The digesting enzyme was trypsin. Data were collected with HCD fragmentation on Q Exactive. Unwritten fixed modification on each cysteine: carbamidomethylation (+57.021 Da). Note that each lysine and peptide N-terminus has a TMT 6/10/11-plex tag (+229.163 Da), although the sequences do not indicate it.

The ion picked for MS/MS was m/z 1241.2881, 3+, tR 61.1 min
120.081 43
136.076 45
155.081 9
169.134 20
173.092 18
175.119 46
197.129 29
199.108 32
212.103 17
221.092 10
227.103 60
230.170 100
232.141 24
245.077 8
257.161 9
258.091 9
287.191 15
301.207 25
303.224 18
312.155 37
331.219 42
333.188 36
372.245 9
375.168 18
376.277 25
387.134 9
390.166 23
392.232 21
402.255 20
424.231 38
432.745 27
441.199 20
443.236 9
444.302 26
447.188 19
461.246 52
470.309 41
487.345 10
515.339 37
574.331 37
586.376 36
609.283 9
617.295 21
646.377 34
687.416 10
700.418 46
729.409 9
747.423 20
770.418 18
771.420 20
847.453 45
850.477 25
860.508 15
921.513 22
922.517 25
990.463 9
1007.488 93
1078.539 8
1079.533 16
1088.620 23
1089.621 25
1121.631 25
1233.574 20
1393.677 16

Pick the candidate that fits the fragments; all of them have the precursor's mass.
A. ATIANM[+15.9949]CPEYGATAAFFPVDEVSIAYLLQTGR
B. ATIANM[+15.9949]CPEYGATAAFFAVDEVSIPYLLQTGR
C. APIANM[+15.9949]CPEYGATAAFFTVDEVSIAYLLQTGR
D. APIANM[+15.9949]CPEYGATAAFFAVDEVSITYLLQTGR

A, that is, ATIANM[+15.9949]CPEYGATAAFFPVDEVSIAYLLQTGR.

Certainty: 99%
Ions assigned: whole tag = 230.170 | b7 = 1007.488 | int. PE = 227.103 | y4 = 461.246 | y1 = 175.119 | b5 = 700.418 | Y immonium = 136.076 | b6 = 847.453 | F immonium = 120.081 | y5 = 574.331 | int. PVD = 312.155 | b3 = 515.339 | b4 = 586.376 | y3 = 333.188 | int. PE-28 = 199.108 | int. PV = 197.129 | y8 13C = 922.517 | y10 = 1121.631 | y7 = 850.477 | b1 = 301.207 | y2 = 232.141 | int. PEY = 390.166 | y8 = 921.513 | int. PVDE = 441.199 | b9 = 1233.574 | int. PV-28 = 169.134 | b2 = 402.255 | int. PEYG = 447.188 | int. AT = 173.092 | y6 = 687.416 | int. YG = 221.092 | a3 = 487.345 | y4-18 = 443.236 | int. CPE = 387.134 | b7-17 = 990.463 | int. AT-18 = 155.081 | int. CP = 258.091 | int. DE = 245.077